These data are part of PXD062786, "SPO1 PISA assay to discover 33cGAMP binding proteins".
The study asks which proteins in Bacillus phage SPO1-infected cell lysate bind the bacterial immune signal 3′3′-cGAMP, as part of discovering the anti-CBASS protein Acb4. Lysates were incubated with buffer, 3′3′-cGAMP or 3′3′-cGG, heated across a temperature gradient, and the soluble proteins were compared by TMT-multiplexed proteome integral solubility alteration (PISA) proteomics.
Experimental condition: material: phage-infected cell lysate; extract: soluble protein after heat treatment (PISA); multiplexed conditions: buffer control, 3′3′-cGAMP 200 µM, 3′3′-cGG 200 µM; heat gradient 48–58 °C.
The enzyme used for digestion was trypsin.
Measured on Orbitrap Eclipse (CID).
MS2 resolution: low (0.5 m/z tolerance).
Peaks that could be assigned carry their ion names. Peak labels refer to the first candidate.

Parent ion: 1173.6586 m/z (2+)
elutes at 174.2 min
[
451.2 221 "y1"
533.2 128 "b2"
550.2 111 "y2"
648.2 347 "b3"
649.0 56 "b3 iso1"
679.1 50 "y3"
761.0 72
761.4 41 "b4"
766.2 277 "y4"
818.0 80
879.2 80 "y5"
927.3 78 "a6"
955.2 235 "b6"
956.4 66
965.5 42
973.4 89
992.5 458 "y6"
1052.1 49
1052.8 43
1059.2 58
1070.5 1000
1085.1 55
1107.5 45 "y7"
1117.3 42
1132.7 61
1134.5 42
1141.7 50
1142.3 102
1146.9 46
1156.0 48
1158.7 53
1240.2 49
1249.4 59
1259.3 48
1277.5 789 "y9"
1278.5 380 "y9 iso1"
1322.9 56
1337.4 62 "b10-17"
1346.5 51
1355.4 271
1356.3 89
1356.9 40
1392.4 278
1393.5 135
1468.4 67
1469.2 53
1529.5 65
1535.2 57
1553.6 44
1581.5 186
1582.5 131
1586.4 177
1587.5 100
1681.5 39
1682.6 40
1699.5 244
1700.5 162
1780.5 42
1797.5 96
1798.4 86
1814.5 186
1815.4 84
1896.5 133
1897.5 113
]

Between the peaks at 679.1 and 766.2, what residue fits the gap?
A residue mass of 87.0, that of serine (S), matches the observed gap of 87.1.

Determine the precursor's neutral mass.
Subtract 1.00728 from the m/z and multiply the result by 2: 2345.303 Da.

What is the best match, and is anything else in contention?
[+304.2071]-LDDIGHNGLDLISEVK[+304.2071] (99%)

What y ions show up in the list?
y1, y2, y3, y4, y5, y6, y7 and y9.